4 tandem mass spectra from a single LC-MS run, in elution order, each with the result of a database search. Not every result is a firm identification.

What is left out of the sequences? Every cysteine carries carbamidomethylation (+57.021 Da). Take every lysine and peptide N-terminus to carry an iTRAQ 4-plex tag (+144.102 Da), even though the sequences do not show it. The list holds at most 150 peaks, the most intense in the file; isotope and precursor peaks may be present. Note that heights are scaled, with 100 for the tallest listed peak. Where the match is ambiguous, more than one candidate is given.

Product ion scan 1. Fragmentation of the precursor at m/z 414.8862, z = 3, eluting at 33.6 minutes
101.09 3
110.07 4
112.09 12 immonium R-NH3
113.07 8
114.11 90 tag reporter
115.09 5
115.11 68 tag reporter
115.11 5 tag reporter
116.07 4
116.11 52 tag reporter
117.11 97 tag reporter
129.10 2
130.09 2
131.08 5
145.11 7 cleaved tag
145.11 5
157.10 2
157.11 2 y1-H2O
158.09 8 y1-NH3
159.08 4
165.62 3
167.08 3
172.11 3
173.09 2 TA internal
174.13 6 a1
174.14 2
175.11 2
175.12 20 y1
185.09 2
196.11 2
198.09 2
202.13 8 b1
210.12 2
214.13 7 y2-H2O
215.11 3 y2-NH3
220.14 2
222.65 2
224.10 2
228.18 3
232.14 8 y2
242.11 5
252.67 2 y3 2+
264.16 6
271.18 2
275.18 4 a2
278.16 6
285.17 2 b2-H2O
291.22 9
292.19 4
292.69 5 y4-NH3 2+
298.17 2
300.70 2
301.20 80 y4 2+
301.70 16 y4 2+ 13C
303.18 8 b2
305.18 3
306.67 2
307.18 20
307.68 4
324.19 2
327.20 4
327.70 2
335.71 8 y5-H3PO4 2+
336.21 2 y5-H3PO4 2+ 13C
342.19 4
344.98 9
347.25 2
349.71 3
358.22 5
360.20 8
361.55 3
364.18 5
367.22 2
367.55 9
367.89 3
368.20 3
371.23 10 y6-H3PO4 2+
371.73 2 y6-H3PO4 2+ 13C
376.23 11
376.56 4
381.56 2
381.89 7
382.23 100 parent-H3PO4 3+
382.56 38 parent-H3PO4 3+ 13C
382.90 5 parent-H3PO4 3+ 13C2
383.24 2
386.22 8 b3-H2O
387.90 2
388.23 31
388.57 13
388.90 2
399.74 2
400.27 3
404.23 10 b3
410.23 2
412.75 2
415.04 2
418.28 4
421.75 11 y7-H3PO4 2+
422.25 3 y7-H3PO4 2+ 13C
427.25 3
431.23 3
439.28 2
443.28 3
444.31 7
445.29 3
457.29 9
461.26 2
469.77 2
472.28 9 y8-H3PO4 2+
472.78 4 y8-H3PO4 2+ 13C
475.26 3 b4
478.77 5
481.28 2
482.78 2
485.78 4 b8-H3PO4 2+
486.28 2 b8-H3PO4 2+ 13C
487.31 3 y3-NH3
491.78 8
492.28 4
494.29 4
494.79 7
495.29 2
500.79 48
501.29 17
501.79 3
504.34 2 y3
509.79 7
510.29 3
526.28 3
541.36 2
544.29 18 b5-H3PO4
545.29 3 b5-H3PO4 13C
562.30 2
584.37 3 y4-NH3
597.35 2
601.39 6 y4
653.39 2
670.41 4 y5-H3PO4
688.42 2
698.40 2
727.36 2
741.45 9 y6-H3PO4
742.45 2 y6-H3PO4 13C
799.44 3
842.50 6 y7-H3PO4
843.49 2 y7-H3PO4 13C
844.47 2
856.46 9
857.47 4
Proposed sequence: GTTAS(ph)PKGR (99%)

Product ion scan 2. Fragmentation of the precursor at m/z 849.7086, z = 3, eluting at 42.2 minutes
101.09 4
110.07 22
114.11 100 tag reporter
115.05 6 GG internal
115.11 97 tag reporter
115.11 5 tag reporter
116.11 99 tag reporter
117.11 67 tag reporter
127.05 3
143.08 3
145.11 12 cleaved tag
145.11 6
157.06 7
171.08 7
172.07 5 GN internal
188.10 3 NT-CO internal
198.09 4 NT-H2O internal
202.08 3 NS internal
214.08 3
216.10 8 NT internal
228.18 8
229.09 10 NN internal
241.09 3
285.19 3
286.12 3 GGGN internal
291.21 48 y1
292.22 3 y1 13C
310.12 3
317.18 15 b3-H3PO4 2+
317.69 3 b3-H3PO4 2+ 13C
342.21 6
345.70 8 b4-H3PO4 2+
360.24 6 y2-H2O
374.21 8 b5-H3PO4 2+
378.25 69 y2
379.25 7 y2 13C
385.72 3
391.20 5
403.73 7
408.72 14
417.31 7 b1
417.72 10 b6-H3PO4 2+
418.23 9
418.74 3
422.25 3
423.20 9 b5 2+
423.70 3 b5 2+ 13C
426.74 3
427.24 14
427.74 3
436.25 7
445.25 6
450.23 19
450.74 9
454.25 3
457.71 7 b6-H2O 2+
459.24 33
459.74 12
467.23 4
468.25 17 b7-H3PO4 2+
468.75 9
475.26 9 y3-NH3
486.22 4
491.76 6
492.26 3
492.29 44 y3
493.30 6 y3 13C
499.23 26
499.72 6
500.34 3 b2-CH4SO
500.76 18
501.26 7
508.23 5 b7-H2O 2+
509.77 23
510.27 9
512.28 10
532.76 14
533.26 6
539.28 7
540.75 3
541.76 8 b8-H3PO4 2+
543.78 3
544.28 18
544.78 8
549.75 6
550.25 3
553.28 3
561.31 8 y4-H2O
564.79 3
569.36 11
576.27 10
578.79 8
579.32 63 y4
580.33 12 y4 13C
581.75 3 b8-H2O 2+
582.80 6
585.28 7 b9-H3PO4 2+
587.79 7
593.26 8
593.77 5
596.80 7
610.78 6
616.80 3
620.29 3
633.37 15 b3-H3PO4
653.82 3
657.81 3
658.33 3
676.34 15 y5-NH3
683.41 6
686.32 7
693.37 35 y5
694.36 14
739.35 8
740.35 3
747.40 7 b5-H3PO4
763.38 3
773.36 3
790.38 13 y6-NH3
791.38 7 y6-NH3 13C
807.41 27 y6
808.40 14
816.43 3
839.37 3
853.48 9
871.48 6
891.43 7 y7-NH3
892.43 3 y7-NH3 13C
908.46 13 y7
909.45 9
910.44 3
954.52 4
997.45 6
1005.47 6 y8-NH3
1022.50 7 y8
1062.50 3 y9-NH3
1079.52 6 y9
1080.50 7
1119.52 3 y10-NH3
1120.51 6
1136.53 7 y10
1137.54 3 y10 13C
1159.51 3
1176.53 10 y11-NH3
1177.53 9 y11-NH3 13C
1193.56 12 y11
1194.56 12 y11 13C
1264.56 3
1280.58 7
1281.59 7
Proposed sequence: KM(ox)S(ph)GGSTM(ox)SSGGGNTNNSNSK (99%)

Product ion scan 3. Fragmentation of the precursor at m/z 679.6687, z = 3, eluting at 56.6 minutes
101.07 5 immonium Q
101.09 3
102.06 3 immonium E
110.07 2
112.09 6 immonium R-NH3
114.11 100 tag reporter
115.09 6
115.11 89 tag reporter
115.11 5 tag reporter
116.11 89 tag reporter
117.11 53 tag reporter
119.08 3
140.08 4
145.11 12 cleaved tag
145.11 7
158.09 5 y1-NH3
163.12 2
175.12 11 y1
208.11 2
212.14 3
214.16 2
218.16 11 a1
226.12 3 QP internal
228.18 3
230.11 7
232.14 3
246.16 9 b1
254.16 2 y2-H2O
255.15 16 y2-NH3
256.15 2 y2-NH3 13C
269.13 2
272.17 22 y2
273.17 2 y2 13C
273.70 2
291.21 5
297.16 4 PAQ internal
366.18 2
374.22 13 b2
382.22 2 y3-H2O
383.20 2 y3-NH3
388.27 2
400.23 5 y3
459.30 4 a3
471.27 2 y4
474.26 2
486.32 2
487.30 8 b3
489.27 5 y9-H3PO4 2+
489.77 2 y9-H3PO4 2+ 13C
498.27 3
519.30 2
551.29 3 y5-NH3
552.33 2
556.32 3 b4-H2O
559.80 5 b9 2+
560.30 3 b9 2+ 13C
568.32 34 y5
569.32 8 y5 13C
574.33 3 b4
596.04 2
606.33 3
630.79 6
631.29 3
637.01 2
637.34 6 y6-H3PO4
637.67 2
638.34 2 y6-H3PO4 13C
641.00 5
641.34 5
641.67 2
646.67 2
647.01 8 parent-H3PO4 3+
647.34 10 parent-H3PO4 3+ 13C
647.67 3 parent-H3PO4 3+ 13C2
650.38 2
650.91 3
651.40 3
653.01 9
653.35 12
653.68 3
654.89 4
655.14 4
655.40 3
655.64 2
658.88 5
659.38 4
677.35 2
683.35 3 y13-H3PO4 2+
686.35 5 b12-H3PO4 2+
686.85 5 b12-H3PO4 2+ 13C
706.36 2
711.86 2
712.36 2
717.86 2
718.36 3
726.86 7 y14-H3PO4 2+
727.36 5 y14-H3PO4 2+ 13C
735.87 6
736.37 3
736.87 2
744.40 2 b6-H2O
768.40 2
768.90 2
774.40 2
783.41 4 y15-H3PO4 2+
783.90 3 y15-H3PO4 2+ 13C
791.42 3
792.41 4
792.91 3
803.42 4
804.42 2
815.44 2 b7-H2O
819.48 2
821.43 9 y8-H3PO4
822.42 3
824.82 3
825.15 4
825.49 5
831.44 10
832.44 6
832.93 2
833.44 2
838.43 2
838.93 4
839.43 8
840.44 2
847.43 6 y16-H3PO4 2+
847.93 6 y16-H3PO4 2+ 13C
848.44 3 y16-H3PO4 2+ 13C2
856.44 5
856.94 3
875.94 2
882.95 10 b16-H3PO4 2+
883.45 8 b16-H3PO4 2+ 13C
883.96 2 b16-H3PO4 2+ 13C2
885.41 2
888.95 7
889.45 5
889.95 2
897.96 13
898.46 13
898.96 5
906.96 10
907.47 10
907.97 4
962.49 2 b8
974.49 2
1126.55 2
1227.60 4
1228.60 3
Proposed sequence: TQLSTSAERPSS(ph)PAQPR (95%)

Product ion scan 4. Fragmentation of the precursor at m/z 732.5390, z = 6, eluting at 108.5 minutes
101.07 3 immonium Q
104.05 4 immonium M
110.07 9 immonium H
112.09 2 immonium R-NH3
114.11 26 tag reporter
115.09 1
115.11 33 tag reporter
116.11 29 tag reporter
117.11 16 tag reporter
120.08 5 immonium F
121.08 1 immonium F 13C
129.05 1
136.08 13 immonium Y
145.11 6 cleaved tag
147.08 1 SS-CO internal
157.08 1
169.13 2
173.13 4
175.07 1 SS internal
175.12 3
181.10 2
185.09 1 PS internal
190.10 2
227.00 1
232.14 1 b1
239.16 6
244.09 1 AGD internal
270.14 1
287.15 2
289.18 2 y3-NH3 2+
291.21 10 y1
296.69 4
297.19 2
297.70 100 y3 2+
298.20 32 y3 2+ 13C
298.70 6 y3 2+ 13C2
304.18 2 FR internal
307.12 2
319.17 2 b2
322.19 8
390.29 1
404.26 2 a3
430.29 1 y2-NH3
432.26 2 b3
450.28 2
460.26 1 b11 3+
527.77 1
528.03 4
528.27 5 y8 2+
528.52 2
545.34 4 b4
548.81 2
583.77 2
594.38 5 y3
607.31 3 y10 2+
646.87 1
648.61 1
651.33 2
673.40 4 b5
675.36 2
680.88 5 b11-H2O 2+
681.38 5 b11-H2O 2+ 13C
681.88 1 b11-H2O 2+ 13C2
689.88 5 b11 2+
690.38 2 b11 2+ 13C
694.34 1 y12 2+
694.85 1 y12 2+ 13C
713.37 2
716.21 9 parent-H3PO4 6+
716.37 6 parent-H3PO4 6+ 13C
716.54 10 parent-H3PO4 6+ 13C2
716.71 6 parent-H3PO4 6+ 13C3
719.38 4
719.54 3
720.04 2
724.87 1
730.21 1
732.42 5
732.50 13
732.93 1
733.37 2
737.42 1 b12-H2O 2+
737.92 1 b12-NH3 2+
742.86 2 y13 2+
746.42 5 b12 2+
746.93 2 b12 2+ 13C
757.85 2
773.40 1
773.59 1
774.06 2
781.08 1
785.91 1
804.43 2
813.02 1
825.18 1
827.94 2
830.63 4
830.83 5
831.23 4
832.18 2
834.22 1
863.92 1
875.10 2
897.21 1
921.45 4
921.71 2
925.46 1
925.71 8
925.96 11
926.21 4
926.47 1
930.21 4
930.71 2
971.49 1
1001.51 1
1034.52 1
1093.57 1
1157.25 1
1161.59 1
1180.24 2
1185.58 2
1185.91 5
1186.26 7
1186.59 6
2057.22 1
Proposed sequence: SSILQHERPVSIYQS(ph)SIDRSLERPSSSASMAGDFRK (20%) / SSILQHERPVSIYQSS(ph)IDRSLERPSSSASMAGDFRK (20%) / SSILQHERPVSIYQSSIDRS(ph)LERPSSSASMAGDFRK (15%) / SSILQHERPVSIY(ph)QSSIDRSLERPSSSASMAGDFRK (15%)
The fragments leave the site open.

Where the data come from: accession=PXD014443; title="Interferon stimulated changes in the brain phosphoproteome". The sample was obtained from Mus musculus. Experimental condition: material: primary astrocytes; extract: singly phosphorylated peptides; fraction: 2. The protein sample was treated with trypsin for digestion. Which instrument? Q Exactive.